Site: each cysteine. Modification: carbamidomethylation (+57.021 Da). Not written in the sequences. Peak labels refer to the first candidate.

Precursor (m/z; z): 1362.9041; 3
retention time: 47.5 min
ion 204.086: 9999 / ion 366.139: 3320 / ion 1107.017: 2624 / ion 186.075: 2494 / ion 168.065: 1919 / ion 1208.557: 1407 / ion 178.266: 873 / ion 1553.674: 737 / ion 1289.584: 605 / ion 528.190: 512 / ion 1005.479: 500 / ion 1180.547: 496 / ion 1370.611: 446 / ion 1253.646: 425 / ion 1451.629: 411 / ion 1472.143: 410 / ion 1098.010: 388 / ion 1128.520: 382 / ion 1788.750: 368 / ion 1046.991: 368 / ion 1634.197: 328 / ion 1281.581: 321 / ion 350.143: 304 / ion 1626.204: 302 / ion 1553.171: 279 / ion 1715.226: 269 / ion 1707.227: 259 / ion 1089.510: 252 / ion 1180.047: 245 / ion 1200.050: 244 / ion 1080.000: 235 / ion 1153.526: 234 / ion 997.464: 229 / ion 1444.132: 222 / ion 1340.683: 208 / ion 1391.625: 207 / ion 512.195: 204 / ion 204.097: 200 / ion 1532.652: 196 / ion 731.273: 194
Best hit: no reliable match
Precursor neutral mass: 4085.690 Da

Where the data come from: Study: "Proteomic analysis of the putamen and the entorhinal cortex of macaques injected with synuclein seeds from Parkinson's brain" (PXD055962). Recorded for this sample: organism: Papio (baboon). The peptides result from digestion with trypsin. The measurements used Orbitrap Fusion Lumos as the mass spectrometer and HCD for fragmentation.